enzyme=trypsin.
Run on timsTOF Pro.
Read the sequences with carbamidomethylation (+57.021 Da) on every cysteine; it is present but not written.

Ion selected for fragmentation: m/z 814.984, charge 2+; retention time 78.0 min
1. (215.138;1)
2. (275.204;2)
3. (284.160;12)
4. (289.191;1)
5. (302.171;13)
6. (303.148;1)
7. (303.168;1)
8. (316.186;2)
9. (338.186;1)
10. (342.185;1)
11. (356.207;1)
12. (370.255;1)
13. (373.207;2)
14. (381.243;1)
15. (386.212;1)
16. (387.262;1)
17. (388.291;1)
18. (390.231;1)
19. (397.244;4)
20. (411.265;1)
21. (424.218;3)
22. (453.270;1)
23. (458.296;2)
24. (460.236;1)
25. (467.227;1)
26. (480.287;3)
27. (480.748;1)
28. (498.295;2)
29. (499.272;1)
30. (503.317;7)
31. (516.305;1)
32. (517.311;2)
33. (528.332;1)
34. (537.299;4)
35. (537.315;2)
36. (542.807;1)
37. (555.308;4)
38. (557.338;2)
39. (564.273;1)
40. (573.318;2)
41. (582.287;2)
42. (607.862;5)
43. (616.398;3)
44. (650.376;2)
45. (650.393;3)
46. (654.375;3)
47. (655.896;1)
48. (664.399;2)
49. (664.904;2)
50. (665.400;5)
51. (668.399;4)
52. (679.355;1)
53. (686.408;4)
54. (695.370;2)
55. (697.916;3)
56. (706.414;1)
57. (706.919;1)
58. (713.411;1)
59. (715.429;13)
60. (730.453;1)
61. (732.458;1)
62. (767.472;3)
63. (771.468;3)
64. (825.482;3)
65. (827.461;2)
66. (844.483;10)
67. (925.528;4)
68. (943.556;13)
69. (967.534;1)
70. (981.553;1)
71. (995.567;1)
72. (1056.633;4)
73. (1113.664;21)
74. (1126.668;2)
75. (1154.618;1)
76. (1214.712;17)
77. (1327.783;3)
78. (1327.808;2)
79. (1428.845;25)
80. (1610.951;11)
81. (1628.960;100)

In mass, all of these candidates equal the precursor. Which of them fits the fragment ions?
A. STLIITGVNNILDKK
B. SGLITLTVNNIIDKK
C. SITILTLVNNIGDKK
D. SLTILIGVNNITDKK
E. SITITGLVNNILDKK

Answer: E
Matched b and y ions per candidate: 16 for A, 10 for B, 10 for C, 10 for D and 21 for E.

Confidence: 99%
Peak annotations: int. IT (215.14) | y2 (275.20) | b3-18 (284.16) | b3 (302.17) | int. TIT (316.19) | y3-17 (373.21) | y3 (390.23) | b4-18 (397.24) | b5-18 (498.30) | y4 (503.32) | b5 (516.31) | b6-18 (555.31) | y10^2 (557.34) | b6 (573.32) | y11^2 (607.86) | y5 (616.40) | y12-17^2 (655.90) | y12^2 (664.40) | y12^2 M+1 (664.90) | b7-18 (668.40) | b7 (686.41) | y13-17^2 (706.41) | y13-17^2 M+1 (706.92) | y6-17 (713.41) | y6 (730.45) | b8-18 (767.47) | y14^2 (771.47) | y7-17 (827.46) | y7 (844.48) | y8-18 (925.53) | y8 (943.56) | b10-18 (995.57) | y9 (1056.63) | y10 (1113.66) | b11 (1126.67) | y11 (1214.71) | y12 (1327.78) | y13 (1428.85) | p (1628.96)